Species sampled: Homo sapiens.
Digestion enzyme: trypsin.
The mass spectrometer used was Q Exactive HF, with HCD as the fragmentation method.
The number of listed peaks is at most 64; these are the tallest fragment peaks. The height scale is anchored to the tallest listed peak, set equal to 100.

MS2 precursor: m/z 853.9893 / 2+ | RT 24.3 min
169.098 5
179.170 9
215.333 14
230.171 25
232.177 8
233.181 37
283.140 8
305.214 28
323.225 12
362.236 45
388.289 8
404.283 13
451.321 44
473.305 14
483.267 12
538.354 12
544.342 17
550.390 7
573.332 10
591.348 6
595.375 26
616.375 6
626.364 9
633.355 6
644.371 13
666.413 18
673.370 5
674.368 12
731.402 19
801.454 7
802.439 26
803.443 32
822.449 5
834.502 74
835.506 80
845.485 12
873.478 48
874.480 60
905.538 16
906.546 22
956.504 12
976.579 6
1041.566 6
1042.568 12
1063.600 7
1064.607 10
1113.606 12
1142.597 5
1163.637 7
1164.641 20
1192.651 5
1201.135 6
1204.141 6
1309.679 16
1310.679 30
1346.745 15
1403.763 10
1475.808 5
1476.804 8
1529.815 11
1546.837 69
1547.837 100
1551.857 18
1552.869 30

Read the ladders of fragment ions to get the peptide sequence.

Neutral precursor mass: 1705.964 Da, from m/z 853.9893 at charge 2+.

The y ladder begins at 19.018 (water plus a proton) and is read from the C-terminus:
y1 451.321: +432.303 = K(+304.21)
y2 538.354: +87.033 = S
y3 595.375: +57.021 = G
y4 666.413: +71.038 = A
y6 834.502: +168.089 = tentatively A + P, order unknown
y7 905.538: +71.036 = A
y8 976.579: +71.041 = A
y9 1063.600: +87.021 = S
Subtract the last y ion from the whole peptide (MH+): 643.37 = a stretch that the mass alone does not identify

With a proton (1.007) as the starting point, the b ladder from the N-terminus reads:
b1 362.236: +361.229 = G with the terminal +304.21
b? 573.332: +211.096 = tentatively N + P, order unknown
b? 644.371: +71.039 = A
b? 731.402: +87.031 = S
b? 802.439: +71.037 = A
b? 873.478: +71.039 = A
b? 1041.566: +168.088 = tentatively A + P, order unknown

The steps fix (+304.21)-G(211.096 Da)ASAA(168.088 Da)AGSK(+304.21), where a mass stands for residues that they leave open.

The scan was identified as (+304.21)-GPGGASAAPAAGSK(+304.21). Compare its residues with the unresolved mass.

PGG weighs 211.096, for the gap of 211.096.
PA weighs 168.090, for the gap of 168.088.
Calculated mass 1705.961 Da; observed 1705.964 Da.

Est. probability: 0.99
Fragment assignments: 834.502 is y(6) | 873.478 is b(8) | 362.236 is b(1) | 451.321 is y(1) | 305.214 is tag ion | 802.439 is b(7) | 595.375 is y(3) | 731.402 is b(6) | 666.413 is y(4) | 905.538 is y(7) | 644.371 is b(5) | 845.485 is a(8) | 538.354 is y(2) | 573.332 is b(4) | 626.364 is b(5)-H2O | 283.140 is PGGA internal | 1063.600 is y(9) | 616.375 is a(5) | 976.579 is y(8) | 1041.566 is b(10) | 673.370 is y(13)²⁺